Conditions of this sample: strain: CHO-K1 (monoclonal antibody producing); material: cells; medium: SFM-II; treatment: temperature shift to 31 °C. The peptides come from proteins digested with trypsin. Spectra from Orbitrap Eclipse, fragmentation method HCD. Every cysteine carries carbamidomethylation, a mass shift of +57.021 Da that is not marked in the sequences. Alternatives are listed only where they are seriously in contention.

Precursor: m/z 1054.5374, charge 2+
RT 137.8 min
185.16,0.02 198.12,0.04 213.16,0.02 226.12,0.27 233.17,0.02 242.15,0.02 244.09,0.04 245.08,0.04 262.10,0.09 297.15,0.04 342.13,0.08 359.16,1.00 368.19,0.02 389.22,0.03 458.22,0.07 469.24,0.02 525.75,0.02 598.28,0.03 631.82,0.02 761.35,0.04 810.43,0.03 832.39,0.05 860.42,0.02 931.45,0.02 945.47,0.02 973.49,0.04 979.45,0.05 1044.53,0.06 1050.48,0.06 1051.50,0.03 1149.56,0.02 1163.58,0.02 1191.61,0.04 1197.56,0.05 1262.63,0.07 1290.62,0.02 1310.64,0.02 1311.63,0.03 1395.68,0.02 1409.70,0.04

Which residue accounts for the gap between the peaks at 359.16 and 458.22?
The two peaks differ by 99.06; this matches valine (V), residue mass 99.07.

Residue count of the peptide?
The peptide is 19 residues long.

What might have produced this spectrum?
VLPAQATEYAFAFIQVPQD (prob. 0.99)

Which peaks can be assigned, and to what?
m/z 185.16: a2
m/z 198.12: internal PQ-CO
m/z 213.16: b2
m/z 226.12: internal PQ
m/z 242.15: internal IQ
m/z 244.09: y2-H2O
m/z 245.08: y2-NH3
m/z 262.10: y2
m/z 297.15: internal PAQ
m/z 342.13: y3-NH3
m/z 359.16: y3
m/z 368.19: internal PAQA
m/z 389.22: internal FIQ
m/z 458.22: y4
m/z 469.24: internal PAQAT
m/z 598.28: internal PAQATE
m/z 810.43: b8
m/z 973.49: b9
m/z 1044.53: b10
m/z 1191.61: b11
m/z 1262.63: b12
m/z 1409.70: b13

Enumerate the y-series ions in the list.
y2, y3 and y4.